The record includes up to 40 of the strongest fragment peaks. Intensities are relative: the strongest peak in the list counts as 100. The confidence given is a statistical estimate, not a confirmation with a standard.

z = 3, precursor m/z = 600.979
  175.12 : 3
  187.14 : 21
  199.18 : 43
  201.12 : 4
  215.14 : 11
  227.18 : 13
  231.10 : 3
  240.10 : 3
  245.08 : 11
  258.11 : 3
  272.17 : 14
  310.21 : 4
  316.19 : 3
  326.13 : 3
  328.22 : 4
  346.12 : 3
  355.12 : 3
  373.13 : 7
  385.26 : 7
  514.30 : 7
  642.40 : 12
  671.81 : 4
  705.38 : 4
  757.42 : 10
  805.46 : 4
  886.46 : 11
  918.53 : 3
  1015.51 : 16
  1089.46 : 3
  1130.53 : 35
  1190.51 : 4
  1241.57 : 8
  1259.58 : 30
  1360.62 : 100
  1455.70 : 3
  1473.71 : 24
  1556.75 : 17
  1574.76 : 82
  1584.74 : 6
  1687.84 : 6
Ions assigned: 175.12 = y1; 272.17 = y2; 385.26 = y3; 514.30 = y4; 642.40 = y5; 757.42 = y6; 886.46 = y7; 1015.51 = y8; 1130.53 = y9; 1259.58 = y10; 1360.62 = y11; 1473.71 = y12; 1574.76 = y13; 1687.84 = y14; 227.18 = b2; 328.22 = b3; 1241.57 = y10-H2O; 671.81 = y11-H2O^2; 1455.70 = y12-H2O; 1556.75 = y13-H2O; 310.21 = b3-H2O; 199.18 = a2; 187.14 = int(IT-CO); 215.14 = int(IT); 231.10 = int(TE); 245.08 = int(ED); 316.19 = int(TLT); 346.12 = int(TED)
Assignment: LITLTEDEEDKEIPR - almost certain
Share of listed intensity explained: 91%
Order taken from the database: none

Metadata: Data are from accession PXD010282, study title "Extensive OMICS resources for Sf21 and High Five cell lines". Species listed for the study: Spodoptera frugiperda and Trichoplusia ni. Recorded for this sample: strain: High Five; material: cells; extract: tryptic peptides, high pH reversed-phase prefractionated; method: MaxQuant Andromeda peak list, HCD FTMS. Cleavage enzyme: trypsin. Peaks come from MaxQuant's processed lists, in which most multiply charged fragments are given as 1+.